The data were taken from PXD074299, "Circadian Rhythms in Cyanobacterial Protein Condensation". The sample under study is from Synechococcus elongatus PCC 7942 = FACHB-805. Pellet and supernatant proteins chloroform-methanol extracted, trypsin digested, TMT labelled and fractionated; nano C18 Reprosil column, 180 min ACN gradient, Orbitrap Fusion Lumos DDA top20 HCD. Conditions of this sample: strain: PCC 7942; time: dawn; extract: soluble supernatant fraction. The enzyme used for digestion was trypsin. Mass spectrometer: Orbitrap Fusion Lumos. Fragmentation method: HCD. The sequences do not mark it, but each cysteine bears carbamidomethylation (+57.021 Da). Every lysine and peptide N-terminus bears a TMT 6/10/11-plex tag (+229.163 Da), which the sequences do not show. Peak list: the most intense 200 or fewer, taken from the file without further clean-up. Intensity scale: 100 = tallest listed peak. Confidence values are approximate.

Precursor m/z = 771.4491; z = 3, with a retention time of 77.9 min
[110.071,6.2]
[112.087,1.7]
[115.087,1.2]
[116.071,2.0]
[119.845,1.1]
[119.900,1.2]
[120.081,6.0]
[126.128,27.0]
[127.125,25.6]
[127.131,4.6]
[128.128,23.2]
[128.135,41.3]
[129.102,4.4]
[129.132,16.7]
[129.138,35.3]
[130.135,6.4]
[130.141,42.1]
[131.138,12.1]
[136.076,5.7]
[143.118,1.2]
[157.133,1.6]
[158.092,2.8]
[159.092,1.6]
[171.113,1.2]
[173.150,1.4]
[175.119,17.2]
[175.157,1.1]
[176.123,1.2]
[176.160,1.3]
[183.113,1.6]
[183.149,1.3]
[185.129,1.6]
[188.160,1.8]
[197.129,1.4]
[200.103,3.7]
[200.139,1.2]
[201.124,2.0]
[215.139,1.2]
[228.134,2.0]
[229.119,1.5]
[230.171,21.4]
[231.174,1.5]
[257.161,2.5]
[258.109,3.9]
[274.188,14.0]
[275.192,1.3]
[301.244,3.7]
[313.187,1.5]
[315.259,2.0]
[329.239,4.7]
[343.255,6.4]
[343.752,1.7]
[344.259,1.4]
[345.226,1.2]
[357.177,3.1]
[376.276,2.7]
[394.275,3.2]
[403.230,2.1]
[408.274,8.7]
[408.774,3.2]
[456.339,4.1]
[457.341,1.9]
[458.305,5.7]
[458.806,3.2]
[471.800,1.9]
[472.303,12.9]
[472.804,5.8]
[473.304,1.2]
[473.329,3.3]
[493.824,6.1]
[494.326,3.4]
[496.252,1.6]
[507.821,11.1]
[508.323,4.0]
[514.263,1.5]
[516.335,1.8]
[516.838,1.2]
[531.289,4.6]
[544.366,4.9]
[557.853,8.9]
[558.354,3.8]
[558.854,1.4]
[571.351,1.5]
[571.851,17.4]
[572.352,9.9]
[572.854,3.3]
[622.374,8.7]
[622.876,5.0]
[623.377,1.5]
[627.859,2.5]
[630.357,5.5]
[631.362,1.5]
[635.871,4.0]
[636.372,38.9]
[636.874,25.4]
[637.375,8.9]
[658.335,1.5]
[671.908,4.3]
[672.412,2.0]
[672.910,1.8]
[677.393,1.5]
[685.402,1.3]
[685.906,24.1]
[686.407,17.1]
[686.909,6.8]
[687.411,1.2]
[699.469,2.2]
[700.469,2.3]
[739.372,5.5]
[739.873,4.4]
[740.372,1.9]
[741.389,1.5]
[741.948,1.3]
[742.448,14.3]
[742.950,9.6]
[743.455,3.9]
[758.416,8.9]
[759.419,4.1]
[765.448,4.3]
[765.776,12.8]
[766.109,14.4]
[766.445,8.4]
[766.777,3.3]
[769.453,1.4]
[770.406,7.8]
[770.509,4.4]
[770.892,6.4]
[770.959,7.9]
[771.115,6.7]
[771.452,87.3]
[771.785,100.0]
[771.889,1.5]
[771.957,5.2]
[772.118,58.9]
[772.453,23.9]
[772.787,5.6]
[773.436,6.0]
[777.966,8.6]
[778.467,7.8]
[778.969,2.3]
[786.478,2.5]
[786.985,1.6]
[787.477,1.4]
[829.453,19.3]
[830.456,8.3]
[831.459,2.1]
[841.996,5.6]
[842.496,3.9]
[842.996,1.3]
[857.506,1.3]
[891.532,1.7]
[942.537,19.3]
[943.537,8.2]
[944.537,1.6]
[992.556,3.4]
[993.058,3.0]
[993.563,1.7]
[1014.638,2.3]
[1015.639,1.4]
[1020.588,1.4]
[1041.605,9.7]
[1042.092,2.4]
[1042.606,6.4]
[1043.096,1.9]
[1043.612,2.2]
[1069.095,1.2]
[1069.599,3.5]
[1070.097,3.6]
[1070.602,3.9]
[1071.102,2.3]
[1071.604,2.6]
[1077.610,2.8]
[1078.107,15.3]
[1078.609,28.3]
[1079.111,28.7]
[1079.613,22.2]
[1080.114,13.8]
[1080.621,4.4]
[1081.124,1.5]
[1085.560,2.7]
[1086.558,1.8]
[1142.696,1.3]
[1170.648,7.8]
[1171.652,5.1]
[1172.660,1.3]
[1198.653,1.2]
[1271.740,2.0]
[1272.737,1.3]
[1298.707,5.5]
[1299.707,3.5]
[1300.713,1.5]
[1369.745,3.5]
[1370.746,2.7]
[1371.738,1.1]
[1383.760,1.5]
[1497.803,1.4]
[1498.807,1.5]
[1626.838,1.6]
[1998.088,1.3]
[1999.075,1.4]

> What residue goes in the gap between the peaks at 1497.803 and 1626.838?
Peak-to-peak difference 129.035; matches glutamate (E), residue mass 129.043.

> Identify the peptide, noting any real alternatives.
VKEQAQEVLAQVQEVR (confidence 99%)

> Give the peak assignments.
[(175.119, "y1"), (274.188, "y2"), (403.230, "y3"), (531.289, "y4"), (630.357, "y5"), (758.416, "y6"), (829.453, "y7"), (942.537, "y8"), (1041.605, "y9"), (1170.648, "y10"), (1298.707, "y11"), (1369.745, "y12"), (1497.803, "y13"), (1626.838, "y14"), (992.556, "y15^2"), (329.239, "b1"), (343.752, "b2^2"), (408.274, "b3^2"), (472.303, "b4^2"), (1014.638, "b5"), (507.821, "b5^2"), (1142.696, "b6"), (571.851, "b6^2"), (1271.740, "b7"), (636.372, "b7^2"), (685.906, "b8^2"), (742.448, "b9^2"), (777.966, "b10^2"), (841.996, "b11^2"), (891.532, "b12^2"), (158.092, "y1-NH3"), (257.161, "y2-NH3"), (514.263, "y4-NH3"), (741.389, "y6-NH3"), (627.859, "b7-NH3^2"), (677.393, "b8-NH3^2"), (769.453, "b10-NH3^2"), (301.244, "a1"), (765.448, "prec-H2O^3"), (765.776, "prec-NH3^3"), (771.452, "prec^3"), (157.133, "int(LA-CO)"), (185.129, "int(LA)"), (200.103, "int(QA)"), (200.139, "int(QV-CO)"), (201.124, "int(EV-CO)"), (228.134, "int(QV)"), (229.119, "int(EV)"), (258.109, "int(EQ)"), (313.187, "int(LAQ)"), (357.177, "int(QEV)"), (686.407, "int(KEQA)"), (112.087, "imm R-NH3"), (230.171, "intact tag"), (126.128, "reporter ion"), (127.125, "reporter ion"), (127.131, "reporter ion"), (128.128, "reporter ion"), (128.135, "reporter ion"), (129.132, "reporter ion"), (129.138, "reporter ion"), (130.135, "reporter ion"), (130.141, "reporter ion"), (131.138, "reporter ion"), (176.123, "y1 isotope"), (231.174, "intact tag isotope"), (275.192, "y2 isotope"), (344.259, "b2^2 isotope"), (408.774, "b3^2 isotope"), (472.804, "b4^2 isotope"), (473.304, "b4^2 2nd isotope"), (508.323, "b5^2 isotope"), (572.352, "b6^2 isotope"), (572.854, "b6^2 2nd isotope"), (631.362, "y5 isotope"), (636.874, "b7^2 isotope"), (637.375, "b7^2 2nd isotope"), (687.411, "int(KEQA) isotope"), (742.950, "b9^2 isotope"), (743.455, "b9^2 2nd isotope"), (759.419, "y6 isotope"), (766.109, "prec-NH3^3 isotope"), (766.445, "prec-NH3^3 2nd isotope"), (766.777, "prec-NH3^3 3rd isotope"), (771.785, "prec^3 isotope"), (772.118, "prec^3 2nd isotope"), (772.453, "prec^3 3rd isotope"), (778.467, "b10^2 isotope"), (778.969, "b10^2 2nd isotope"), (830.456, "y7 isotope"), (831.459, "y7 2nd isotope"), (842.496, "b11^2 isotope"), (842.996, "b11^2 2nd isotope"), (943.537, "y8 isotope"), (944.537, "y8 2nd isotope"), (993.058, "y15^2 isotope"), (993.563, "y15^2 2nd isotope"), (1015.639, "b5 isotope"), (1042.606, "y9 isotope"), (1043.612, "y9 2nd isotope"), (1171.652, "y10 isotope"), (1172.660, "y10 2nd isotope"), (1272.737, "b7 isotope"), (1299.707, "y11 isotope"), (1300.713, "y11 2nd isotope"), (1370.746, "y12 isotope"), (1371.738, "y12 2nd isotope"), (1498.807, "y13 isotope")]

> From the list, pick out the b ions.
b1, b2, b3, b4, b5, b6, b7, b8, b9, b10, b11 and b12.

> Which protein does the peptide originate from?
PRC-barrel domain-containing protein (Synpcc7942_0002, Q31SD5), residues 208 to 223 (shared; other genes: 1).

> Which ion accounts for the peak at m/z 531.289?
The m/z 531.289 peak is y4, meaning the last 4 residues (QEVR), charge 1+.

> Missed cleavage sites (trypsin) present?
The number of missed sites is 1: after K2.